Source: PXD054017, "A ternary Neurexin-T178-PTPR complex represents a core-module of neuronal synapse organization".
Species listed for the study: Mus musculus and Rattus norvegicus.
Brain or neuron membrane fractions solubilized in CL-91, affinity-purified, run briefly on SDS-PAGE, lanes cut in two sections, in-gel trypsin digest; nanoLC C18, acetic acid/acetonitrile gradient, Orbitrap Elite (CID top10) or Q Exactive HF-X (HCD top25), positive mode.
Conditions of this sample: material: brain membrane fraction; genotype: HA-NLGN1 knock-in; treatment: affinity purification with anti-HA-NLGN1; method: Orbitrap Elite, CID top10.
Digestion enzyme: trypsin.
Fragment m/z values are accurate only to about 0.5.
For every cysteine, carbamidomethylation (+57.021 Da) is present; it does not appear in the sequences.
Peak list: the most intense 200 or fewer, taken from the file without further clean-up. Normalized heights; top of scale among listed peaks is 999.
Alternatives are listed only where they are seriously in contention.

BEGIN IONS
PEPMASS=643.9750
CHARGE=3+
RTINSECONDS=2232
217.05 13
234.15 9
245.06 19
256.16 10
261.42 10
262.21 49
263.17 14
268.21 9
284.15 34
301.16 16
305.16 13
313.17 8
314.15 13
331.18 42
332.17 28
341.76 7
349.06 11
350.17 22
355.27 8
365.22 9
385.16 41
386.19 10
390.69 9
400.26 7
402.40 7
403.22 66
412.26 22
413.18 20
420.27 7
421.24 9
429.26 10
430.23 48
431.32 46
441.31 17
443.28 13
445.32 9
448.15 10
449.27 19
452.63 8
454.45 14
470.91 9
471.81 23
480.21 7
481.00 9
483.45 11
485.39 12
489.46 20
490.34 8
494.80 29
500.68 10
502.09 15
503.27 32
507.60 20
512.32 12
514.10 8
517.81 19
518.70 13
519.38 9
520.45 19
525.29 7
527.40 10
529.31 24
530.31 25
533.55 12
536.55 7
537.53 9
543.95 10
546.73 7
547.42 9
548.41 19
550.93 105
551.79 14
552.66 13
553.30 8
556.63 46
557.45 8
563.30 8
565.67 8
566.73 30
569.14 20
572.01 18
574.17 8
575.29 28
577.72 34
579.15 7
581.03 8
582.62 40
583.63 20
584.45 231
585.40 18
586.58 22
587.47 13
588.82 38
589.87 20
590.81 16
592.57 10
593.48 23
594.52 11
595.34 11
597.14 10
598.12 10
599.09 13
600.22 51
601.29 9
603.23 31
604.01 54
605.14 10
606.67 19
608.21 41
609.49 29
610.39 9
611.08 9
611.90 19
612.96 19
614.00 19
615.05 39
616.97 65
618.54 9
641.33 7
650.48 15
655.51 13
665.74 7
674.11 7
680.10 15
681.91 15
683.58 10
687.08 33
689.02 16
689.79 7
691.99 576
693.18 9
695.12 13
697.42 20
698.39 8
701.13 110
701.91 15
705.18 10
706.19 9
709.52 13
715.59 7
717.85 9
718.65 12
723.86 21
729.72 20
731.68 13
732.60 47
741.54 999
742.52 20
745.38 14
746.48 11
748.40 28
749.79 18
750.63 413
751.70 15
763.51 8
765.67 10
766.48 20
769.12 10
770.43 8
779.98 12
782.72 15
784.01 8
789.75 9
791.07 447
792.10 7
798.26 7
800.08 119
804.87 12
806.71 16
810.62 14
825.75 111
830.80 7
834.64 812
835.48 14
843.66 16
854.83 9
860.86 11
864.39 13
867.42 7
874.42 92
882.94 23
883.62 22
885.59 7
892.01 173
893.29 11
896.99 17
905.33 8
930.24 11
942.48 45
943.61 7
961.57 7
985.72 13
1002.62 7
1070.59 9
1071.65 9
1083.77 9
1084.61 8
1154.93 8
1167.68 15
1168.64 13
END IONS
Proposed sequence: not identified